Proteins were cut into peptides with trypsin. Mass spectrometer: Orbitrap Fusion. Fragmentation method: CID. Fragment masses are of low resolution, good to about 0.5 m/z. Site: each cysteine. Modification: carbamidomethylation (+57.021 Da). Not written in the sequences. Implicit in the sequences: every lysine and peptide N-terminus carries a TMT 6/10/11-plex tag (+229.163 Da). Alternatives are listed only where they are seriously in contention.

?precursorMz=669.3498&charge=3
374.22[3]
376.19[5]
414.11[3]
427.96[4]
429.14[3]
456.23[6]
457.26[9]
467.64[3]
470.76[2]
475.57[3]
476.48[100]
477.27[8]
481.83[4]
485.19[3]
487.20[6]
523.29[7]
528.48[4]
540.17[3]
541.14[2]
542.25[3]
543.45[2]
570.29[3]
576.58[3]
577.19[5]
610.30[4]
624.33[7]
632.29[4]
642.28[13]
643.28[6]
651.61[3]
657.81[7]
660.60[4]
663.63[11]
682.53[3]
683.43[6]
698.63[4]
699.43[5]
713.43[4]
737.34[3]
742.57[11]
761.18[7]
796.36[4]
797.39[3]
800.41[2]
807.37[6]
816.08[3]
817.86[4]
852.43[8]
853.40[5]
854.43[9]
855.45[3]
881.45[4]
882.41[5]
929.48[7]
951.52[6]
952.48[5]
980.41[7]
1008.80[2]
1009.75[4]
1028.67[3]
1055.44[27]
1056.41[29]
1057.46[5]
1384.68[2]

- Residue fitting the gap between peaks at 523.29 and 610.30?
  The spacing comes out at 87.01. That corresponds to serine (S), residue mass 87.03.

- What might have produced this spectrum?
  EPWPNSDPPFSFK
Certainty: 0.99

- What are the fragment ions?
  376.19 [y1], 456.23 [b2], 470.76 [b6^2], 476.48 [y6^2], 523.29 [y2], 610.30 [y3], 624.33 [b3-H2O], 642.28 [b3], 643.28 [b3 iso1], 663.63 [prec-H2O^3], 742.57 [b11^2], 854.43 [y5], 855.45 [y5 iso1], 951.52 [y6], 1055.44 [b7]

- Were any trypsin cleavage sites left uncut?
  No missed sites.